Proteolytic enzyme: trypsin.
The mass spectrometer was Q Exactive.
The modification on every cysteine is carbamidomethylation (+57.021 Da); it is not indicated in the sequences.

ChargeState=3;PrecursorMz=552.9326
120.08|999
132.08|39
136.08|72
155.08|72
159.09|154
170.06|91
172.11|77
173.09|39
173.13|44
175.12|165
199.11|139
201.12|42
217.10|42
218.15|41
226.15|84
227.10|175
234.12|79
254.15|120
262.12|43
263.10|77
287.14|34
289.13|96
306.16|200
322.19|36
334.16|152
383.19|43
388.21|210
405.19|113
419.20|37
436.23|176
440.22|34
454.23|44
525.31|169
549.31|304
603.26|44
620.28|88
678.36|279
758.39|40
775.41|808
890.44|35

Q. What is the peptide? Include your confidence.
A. WFATNFDPEINFR
Conf.: 0.99

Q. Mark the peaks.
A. imm F = 120.08, y6+ = 775.41, y4+ = 549.31, y5+ = 678.36, y6++ = 388.21, a2+ = 306.16, y3+ = 436.23, int. PE = 227.10, y1+ = 175.12, imm W = 159.09, b2+ = 334.16, int. PE-CO = 199.11, b3+ = 405.19, b5+ = 620.28, int. NF-CO = 234.12, int. FD = 263.10, int. AT-H2O = 155.08, int. PEIN = 454.23, b5-NH3+ = 603.26, int. NF = 262.12, int. AT = 173.09, y3-NH3+ = 419.20, y2+ = 322.19, y7+ = 890.44, int. ATN = 287.14

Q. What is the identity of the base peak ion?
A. It is imm F at m/z 120.08: the immonium ion of phenylalanine.

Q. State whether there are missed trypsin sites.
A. Missed cleavages: none.

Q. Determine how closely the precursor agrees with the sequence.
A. The deviation from the calculated m/z of 552.9317 is +1.6 ppm.